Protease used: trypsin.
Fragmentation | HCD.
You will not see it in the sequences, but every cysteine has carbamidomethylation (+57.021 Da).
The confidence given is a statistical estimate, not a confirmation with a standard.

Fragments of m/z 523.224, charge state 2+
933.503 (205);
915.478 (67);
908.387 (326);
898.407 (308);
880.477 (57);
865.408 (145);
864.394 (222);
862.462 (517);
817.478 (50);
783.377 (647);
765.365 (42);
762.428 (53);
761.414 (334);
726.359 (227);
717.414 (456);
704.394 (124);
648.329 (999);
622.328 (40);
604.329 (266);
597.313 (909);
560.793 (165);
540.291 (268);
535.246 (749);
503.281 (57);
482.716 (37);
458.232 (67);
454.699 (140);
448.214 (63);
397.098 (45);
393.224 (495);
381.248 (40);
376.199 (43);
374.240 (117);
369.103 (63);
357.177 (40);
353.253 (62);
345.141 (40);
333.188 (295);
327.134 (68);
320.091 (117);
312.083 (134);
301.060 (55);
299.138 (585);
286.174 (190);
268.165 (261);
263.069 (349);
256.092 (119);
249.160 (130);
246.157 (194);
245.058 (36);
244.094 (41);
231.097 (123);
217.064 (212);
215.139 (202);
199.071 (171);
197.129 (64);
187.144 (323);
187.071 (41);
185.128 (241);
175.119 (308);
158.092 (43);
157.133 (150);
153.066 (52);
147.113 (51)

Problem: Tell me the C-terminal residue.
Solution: Arginine (R)

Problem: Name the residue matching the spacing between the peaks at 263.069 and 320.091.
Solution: The gap equals 57.022 and corresponds to glycine (G), which has a residue mass of 57.021.

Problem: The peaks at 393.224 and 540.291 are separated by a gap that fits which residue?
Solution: The spacing of 147.067 matches phenylalanine (F), whose residue mass is 147.068.

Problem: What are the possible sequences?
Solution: M(ox)DGEGFFAR (very strong)

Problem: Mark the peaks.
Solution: y1-NH3+ 158.092; y1+ 175.119; b2-CH4SO+ 199.071; int. GEG 244.094; b2-H2O+ 245.058; y2+ 246.157; b3-CH4SO+ 256.092; b2+ 263.069; b3+ 320.091; y3-NH3+ 376.199; y3+ 393.224; y4+ 540.291; y5+ 597.313; y6+ 726.359; y7-H2O+ 765.365; y7+ 783.377; y8+ 898.407
Looks chimeric with: LATLLSDASR (2+), giving b2+ 185.128; b3+ 286.174; y3+ 333.188; y4+ 448.214; y5+ 535.246; y6+ 648.329; y7+ 761.414; y8+ 862.462; y9+ 933.503